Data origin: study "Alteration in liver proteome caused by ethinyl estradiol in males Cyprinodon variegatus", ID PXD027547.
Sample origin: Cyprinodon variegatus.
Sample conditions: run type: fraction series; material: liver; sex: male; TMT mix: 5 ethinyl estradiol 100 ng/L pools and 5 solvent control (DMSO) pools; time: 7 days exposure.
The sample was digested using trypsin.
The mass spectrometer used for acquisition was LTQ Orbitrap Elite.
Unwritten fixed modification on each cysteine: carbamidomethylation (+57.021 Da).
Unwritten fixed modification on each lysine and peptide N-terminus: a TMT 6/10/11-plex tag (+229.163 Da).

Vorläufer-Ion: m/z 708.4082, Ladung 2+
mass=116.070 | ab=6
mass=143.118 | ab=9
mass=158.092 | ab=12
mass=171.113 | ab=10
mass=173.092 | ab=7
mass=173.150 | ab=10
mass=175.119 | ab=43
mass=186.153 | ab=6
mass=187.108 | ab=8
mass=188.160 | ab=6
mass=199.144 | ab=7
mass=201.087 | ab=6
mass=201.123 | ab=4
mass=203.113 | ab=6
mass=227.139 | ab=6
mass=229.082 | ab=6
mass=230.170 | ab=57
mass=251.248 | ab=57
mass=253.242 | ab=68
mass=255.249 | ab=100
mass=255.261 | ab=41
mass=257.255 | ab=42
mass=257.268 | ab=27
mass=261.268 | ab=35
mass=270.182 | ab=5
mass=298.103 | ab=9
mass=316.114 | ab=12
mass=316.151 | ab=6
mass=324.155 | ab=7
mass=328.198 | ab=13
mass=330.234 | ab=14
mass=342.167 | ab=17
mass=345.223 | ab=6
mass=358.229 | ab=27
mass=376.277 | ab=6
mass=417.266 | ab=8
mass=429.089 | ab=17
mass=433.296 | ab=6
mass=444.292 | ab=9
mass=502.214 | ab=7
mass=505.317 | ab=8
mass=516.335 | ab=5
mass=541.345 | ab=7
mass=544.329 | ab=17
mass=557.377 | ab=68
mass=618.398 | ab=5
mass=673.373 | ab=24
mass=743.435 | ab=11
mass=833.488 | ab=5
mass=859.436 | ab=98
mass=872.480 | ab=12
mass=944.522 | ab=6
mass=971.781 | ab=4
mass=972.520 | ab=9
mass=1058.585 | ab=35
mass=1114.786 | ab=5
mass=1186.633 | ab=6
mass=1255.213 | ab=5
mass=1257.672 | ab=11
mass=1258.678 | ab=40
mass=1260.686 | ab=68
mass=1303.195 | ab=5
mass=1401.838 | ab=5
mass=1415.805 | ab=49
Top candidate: QSVEADIVGLR
Posterior probability: 0.99
Modifications: only the fixed ones
Molecular formula: C58[13C]4H107N16[15N]O20
Calculated monoisotopic mass: 1414.7983 Da
Error: +2.5 ppm
Protein match: Keratin 18a, tandem duplicate 1 (A0A3Q2DAG1)
Species: Cyprinodon variegatus
Measured neutral mass: 1414.802 Da
Stretches of unproven order: S2-V3, A5-D6, G9-L10
Fragment ions:
y1 175.12
y3 345.22
y4 444.29
y5 557.38
y7 743.44
y8 872.48
y10 1058.59
b1 358.23
b3 544.33
b4 673.37
b6 859.44
b7 972.52
y1-NH3 158.09
y3-NH3 328.20
a1 330.23
a2 417.27
a3 516.34
a7 944.52
precursor 1415.81
int. IVG 270.18
int. EAD-H2O 298.10
int. EAD 316.11
int. SVE 316.15
cleaved tag 230.17